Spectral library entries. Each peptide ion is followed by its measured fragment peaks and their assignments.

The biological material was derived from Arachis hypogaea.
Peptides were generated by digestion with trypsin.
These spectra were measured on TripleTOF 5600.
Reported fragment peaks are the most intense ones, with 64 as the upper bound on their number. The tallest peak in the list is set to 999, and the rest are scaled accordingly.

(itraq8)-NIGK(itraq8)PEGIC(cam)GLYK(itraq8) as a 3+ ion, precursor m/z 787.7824
110.071	159	?
139.088	153	?
141.092	209	?
143.105	370	?
145.101	257	?
147.115	207	?
161.112	177	?
163.112	370	?
201.181	999	?
203.185	305	?
205.196	176	?
219.194	675	?
221.195	208	?
303.150	96	?
305.210	337	intact tag
314.146	96	?
323.220	89	?
331.135	128	?
331.151	225	?
346.212	112	?
351.210	99	?
365.215	96	?
369.224	127	?
397.203	131	internal-PEGI
415.149	95	?
418.273	96	?
419.252	796	b1+
420.220	94	?
433.260	112	?
451.316	385	y1+
473.215	111	?
490.328	128	?
504.336	276	a2+
515.278	111	?
532.326	304	?
532.350	194	b2+
566.342	99	?
589.349	314	?
614.372	292	?
614.390	145	y2+
660.390	100	?
699.352	132	?
717.455	192	?
727.351	99	?
741.387	167	?
763.411	120	?
784.484	159	y4+
785.462	95	?
803.480	95	?
821.473	117	?
943.564	95	?
944.515	223	y5+
1021.644	514	b4+
1029.118	97	?
1085.610	111	?
1108.148	99	?
1114.652	109	?
1115.630	95	?
1247.734	131	b6+
1340.734	127	y9+
1341.693	96	?
1634.906	211	b10+
2057.127	367	?
2361.353	874	precursor+
Estimated probability: 99%

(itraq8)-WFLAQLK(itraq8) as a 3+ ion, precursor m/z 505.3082
129.104	136	?
130.073	231	?
141.100	203	?
143.102	204	?
145.106	305	?
147.110	203	?
197.131	157	?
201.176	500	?
201.186	318	?
203.186	156	?
215.128	147	?
219.193	479	?
221.194	169	?
227.099	134	?
229.117	225	?
255.085	179	?
305.208	248	?
306.173	90	?
312.105	73	?
411.178	113	?
415.201	73	?
418.296	118	?
420.179	225	?
451.319	999	y1+
455.244	95	?
463.299	203	a1+
491.276	617	?
491.290	593	b1+
509.320	73	?
548.376	91	?
564.382	135	?
564.410	158	y2+
566.333	118	?
567.312	134	?
610.365	203	a2+
610.389	135	?
638.336	251	?
638.365	997	b2+
675.427	224	y3-NH3+
692.465	135	y3+
723.446	179	a3+
728.464	45	?
751.439	135	b3+
751.467	250	?
763.422	45	?
763.498	45	y4+
764.522	45	?
794.489	53	a4+
822.471	291	b4+
839.537	45	?
858.567	45	?
950.552	153	b5+
Estimated probability: 99%

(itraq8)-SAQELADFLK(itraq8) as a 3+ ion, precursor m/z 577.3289
102.056	54	Imm-E
110.072	86	?
129.103	49	?
141.093	74	?
141.104	55	?
143.100	116	?
143.107	54	?
145.098	66	?
145.109	109	?
147.109	90	?
159.092	48	?
200.105	48	?
201.182	492	?
203.184	139	?
205.191	76	?
215.124	77	?
219.194	330	?
221.193	84	?
223.199	50	?
233.134	53	?
233.170	46	?
235.109	145	?
241.083	112	?
258.110	65	?
263.103	51	internal-DF
300.155	62	internal-LAD
305.208	121	?
360.692	61	?
362.234	46	?
374.232	311	?
392.242	422	b1+
417.277	58	?
435.289	127	a2+
445.266	176	b2-H2O+
450.313	50	?
451.316	732	y1+
452.309	65	?
452.327	73	?
463.280	479	b2+
480.288	47	?
480.306	96	?
563.338	137	a3+
564.398	380	y2+
565.414	44	?
591.333	52	?
591.337	718	b3+
692.357	82	?
692.388	177	a4+
703.356	59	b4-NH3+
711.465	118	y3+
720.360	368	?
720.380	999	b4+
720.401	320	?
826.487	97	y4+
826.512	63	?
833.441	81	?
833.467	114	b5+
833.495	57	?
897.517	52	y5+
897.544	55	?
904.494	63	b6+
1019.522	509	b7+
1020.495	60	?
1020.561	45	?
Estimated probability: 99%

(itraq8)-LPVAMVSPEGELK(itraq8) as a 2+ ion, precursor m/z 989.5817
139.088	12	?
141.099	34	?
143.102	48	?
143.113	12	?
145.105	56	?
147.110	38	?
169.134	12	internal-PV-CO
197.129	12	internal-PV
201.184	50	?
203.185	19	?
219.194	49	?
221.195	17	?
268.168	34	?
304.224	31	?
305.211	90	intact tag
390.301	74	a1+
399.209	26	?
417.296	36	?
418.295	716	b1+
451.317	84	y1+
498.271	24	internal-PVAMV
515.346	14	b2+
564.389	27	?
564.407	35	y2+
585.302	18	internal-PVAMVS
586.425	12	a3+
614.410	34	b3+
614.430	33	?
685.450	41	b4+
750.466	47	y4+
758.371	18	?
816.480	30	?
816.503	31	b5+
915.540	40	?
915.572	33	b6+
976.549	84	y6+
976.587	40	?
977.538	14	?
977.569	19	?
1002.571	24	?
1002.601	32	b7+
1063.542	11	?
1063.597	121	y7+
1162.642	30	?
1162.671	33	y8+
1162.702	13	?
1256.621	16	?
1256.660	20	?
1293.655	11	?
1293.695	32	y9+
1293.741	13	?
1342.642	13	?
1364.684	18	?
1364.733	26	y10+
1364.764	20	?
1414.755	10	b11+
1560.857	20	y12+
1978.133	999	?
Estimated probability: 99%